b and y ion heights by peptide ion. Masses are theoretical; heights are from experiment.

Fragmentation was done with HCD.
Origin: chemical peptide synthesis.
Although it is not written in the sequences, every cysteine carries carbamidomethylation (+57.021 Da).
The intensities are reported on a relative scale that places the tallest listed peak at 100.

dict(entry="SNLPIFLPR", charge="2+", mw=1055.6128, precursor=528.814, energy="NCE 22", peaks=[(202.082, 56.0, "b2"), (272.172, 8.0, "y2"), (315.166, 34.0, "b3"), (371.734, 47.0, "y6 2+"), (385.256, 4.0, "y3"), (412.219, 1.0, "b4"), (428.276, 18.0, "y7 2+"), (525.303, 2.0, "b5"), (532.324, 8.0, "y4"), (645.408, 7.0, "y5"), (672.372, 2.0, "b6"), (742.461, 100.0, "y6"), (785.456, 2.0, "b7"), (855.545, 6.0, "y7")])

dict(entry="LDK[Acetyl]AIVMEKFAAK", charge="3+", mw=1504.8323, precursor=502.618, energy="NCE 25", peaks=[(147.113, 5.0, "y1"), (229.118, 12.0, "b2"), (399.224, 11.0, "b3"), (412.720, 5.0, "y7 2+"), (462.255, 10.0, "y8 2+"), (470.261, 15.0, "b4"), (518.797, 6.0, "y9 2+"), (554.315, 31.0, "y10 2+"), (583.345, 10.0, "b5"), (609.334, 4.0, "b10 2+"), (639.368, 60.0, "y11 2+"), (682.413, 6.0, "b6"), (693.393, 12.0, "y6"), (696.881, 100.0, "y12 2+"), (824.433, 23.0, "y7"), (923.502, 11.0, "y8"), (1036.586, 5.0, "y9")])

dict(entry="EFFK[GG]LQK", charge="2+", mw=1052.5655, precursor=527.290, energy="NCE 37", peaks=[(147.113, 86.0, "y1"), (275.171, 49.0, "y2"), (277.118, 24.0, "b2"), (388.255, 100.0, "y3"), (390.208, 25.0, "b5 2+"), (630.393, 74.0, "y4"), (777.462, 86.0, "y5"), (924.530, 6.0, "y6")])

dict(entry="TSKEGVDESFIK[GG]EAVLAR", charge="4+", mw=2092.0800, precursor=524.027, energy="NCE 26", peaks=[(175.119, 11.0, "y1"), (180.124, 8.0, "y3 2+"), (189.087, 10.0, "b2"), (246.156, 25.0, "y2"), (359.174, 14.0, "b7 2+"), (359.240, 100.0, "y3"), (423.696, 14.0, "b8 2+"), (446.225, 6.0, "b4"), (450.767, 38.0, "y7 2+"), (458.309, 57.0, "y4"), (467.212, 7.0, "b9 2+"), (479.240, 6.0, "b12 3+"), (497.932, 7.0, "y12 3+"), (507.309, 41.0, "y8 2+"), (529.346, 55.0, "y5"), (545.934, 7.0, "b14 3+"), (580.843, 32.0, "y9 2+"), (597.288, 9.0, "b11 2+"), (602.314, 20.0, "b6"), (624.359, 34.0, "y10 2+"), (635.674, 12.0, "y16 3+"), (658.388, 56.0, "y6"), (664.685, 12.0, "y17 3+"), (688.880, 9.0, "y11 2+"), (717.341, 16.0, "b7"), (718.357, 16.0, "b12 2+"), (746.394, 8.0, "y12 2+"), (782.878, 10.0, "b13 2+"), (818.397, 34.0, "b14 2+"), (846.384, 14.0, "b8"), (867.931, 9.0, "b15 2+"), (900.526, 18.0, "y7"), (933.416, 12.0, "b9"), (1080.484, 12.0, "b10"), (1193.568, 7.0, "b11")])

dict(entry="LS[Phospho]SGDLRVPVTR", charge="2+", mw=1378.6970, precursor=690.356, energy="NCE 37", peaks=[(175.119, 22.0, "y1"), (276.167, 2.0, "y2"), (364.232, 2.0, "y6 2+"), (420.774, 100.0, "y7 2+"), (472.288, 18.0, "y4"), (478.288, 1.0, "y8 2+"), (506.799, 1.0, "y9 2+"), (550.315, 5.0, "y10 2+"), (571.356, 12.0, "y5")])

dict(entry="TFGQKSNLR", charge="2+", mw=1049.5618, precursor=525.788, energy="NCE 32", peaks=[(175.119, 17.0, "y1"), (249.123, 31.0, "b2"), (288.203, 3.0, "y2"), (306.145, 7.0, "b3"), (309.190, 5.0, "y5 2+"), (373.219, 2.0, "y6 2+"), (401.730, 65.0, "y7 2+"), (434.203, 4.0, "b4"), (475.264, 48.0, "y8 2+"), (489.278, 54.0, "y4"), (617.373, 51.0, "y5"), (745.432, 13.0, "y6"), (763.373, 1.0, "b7"), (802.453, 100.0, "y7"), (876.457, 2.0, "b8"), (949.521, 3.0, "y8")])

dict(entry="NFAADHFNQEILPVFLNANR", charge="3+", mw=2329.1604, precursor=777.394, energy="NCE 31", peaks=[(175.119, 3.0, "y1"), (262.119, 9.0, "b2"), (289.162, 1.0, "y2"), (333.156, 5.0, "b3"), (360.199, 2.0, "y3"), (465.761, 17.0, "y8 2+"), (474.242, 8.0, "y4"), (522.303, 3.0, "y9 2+"), (523.228, 9.0, "b9 2+"), (587.326, 10.0, "y5"), (587.749, 15.0, "b10 2+"), (644.291, 1.0, "b11 2+"), (656.279, 5.0, "b6"), (734.394, 31.0, "y6"), (803.347, 4.0, "b7"), (833.463, 9.0, "y7"), (917.390, 5.0, "b8"), (930.516, 100.0, "y8"), (1035.032, 1.0, "y18 2+"), (1043.600, 13.0, "y9"), (1174.491, 30.0, "b10"), (1287.575, 15.0, "b11"), (1400.659, 7.0, "b12")])

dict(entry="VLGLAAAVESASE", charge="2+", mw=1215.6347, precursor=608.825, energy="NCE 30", peaks=[(148.060, 55.0, "y1"), (213.160, 21.0, "b2"), (235.092, 100.0, "y2"), (270.181, 20.0, "b3"), (306.130, 7.0, "y3"), (383.265, 4.0, "b4"), (393.162, 7.0, "y4"), (454.302, 7.0, "b5"), (522.204, 7.0, "y5"), (525.340, 14.0, "b6"), (596.377, 27.0, "b7"), (621.273, 5.0, "y6"), (695.445, 13.0, "b8"), (824.488, 8.0, "b9"), (834.384, 2.0, "y9"), (911.520, 4.0, "b10")])

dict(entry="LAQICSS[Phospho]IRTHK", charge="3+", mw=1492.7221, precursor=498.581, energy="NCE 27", peaks=[(147.113, 10.0, "y1"), (185.128, 37.0, "b2"), (284.172, 9.0, "y2"), (313.187, 18.0, "b3"), (411.205, 3.0, "y6 2+"), (426.271, 2.0, "b4"), (454.721, 9.0, "y7 2+"), (534.736, 33.0, "y8 2+"), (591.279, 59.0, "y9 2+"), (655.308, 71.0, "y10 2+"), (674.316, 3.0, "b11 2+"), (690.826, 100.0, "y11 2+"), (821.403, 2.0, "y6"), (908.435, 4.0, "y7"), (1068.466, 4.0, "y8"), (1181.550, 1.0, "y9")])

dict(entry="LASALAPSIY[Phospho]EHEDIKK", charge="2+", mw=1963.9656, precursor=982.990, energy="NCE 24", peaks=[(343.198, 11.0, "b4"), (456.282, 21.0, "b5"), (527.319, 35.0, "b6"), (719.834, 29.0, "y11 2+"), (755.353, 20.0, "y12 2+"), (769.420, 4.0, "y6"), (811.895, 10.0, "y13 2+"), (847.413, 5.0, "y14 2+"), (890.930, 16.0, "y15 2+"), (909.937, 4.0, "b16 2+"), (1141.493, 12.0, "y8"), (1438.661, 100.0, "y11"), (1509.698, 17.0, "y12")])

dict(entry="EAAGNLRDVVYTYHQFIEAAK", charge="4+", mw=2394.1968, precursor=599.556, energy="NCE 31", peaks=[(147.113, 37.5, "y1"), (201.087, 11.2, "b2"), (218.150, 17.5, "y2"), (289.187, 23.8, "y3"), (418.230, 12.5, "y4"), (472.253, 58.7, "y8 2+"), (531.314, 8.8, "y5"), (553.785, 32.5, "y9 2+"), (556.273, 11.2, "b6"), (604.309, 40.0, "y10 2+"), (613.984, 15.0, "y15 3+"), (651.679, 23.8, "y16 3+"), (678.382, 37.5, "y6"), (685.841, 100.0, "y11 2+"), (689.693, 28.8, "y17 3+"), (703.013, 13.7, "b18 3+"), (708.701, 100.0, "y18 3+"), (712.374, 16.2, "b7"), (726.859, 3.8, "b13 2+"), (732.380, 91.3, "y19 3+"), (735.375, 33.7, "y12 2+"), (756.059, 12.5, "y20 3+"), (784.909, 6.2, "y13 2+"), (795.389, 2.5, "b14 2+"), (806.441, 46.2, "y7"), (842.422, 8.8, "y14 2+"), (943.500, 28.8, "y8"), (989.495, 16.2, "b17 2+"), (1106.563, 11.2, "y9"), (1207.611, 6.2, "y10")])

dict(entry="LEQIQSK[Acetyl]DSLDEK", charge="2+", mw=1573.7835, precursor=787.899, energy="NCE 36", peaks=[(147.113, 21.0, "y1"), (243.134, 74.0, "b2"), (276.155, 45.0, "y2"), (371.193, 100.0, "b3"), (391.182, 48.0, "y3"), (484.277, 7.0, "b4"), (504.266, 22.0, "y4"), (591.298, 63.0, "y5"), (706.325, 50.0, "y6"), (876.431, 31.0, "y7"), (963.463, 81.0, "y8"), (1091.521, 25.0, "y9"), (1204.606, 28.0, "y10")])

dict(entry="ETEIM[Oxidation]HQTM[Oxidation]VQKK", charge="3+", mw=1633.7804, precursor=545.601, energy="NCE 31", peaks=[(147.113, 16.0, "y1"), (231.098, 12.0, "b2"), (275.208, 13.0, "y2"), (325.189, 3.0, "y5 2+"), (375.713, 6.0, "y6 2+"), (403.266, 7.0, "y3"), (439.742, 4.0, "y7 2+"), (502.335, 16.0, "y4"), (508.271, 50.0, "y8 2+"), (581.789, 100.0, "y9 2+"), (638.331, 54.0, "y10 2+"), (649.370, 9.0, "y5"), (702.852, 53.0, "y11 2+"), (744.845, 5.0, "b12 2+"), (750.418, 13.0, "y6"), (753.376, 17.0, "y12 2+"), (878.476, 7.0, "y7"), (1015.535, 7.0, "y8")])

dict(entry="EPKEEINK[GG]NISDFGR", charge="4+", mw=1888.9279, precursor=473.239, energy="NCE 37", peaks=[(175.119, 19.0, "y1"), (190.108, 2.0, "y3 2+"), (232.140, 28.0, "y2"), (355.198, 1.0, "b3"), (379.209, 100.0, "y3"), (494.236, 65.0, "y4"), (525.770, 2.0, "y8 2+"), (581.268, 65.0, "y5"), (613.283, 2.0, "b5"), (694.352, 10.0, "y6"), (808.395, 11.0, "y7")])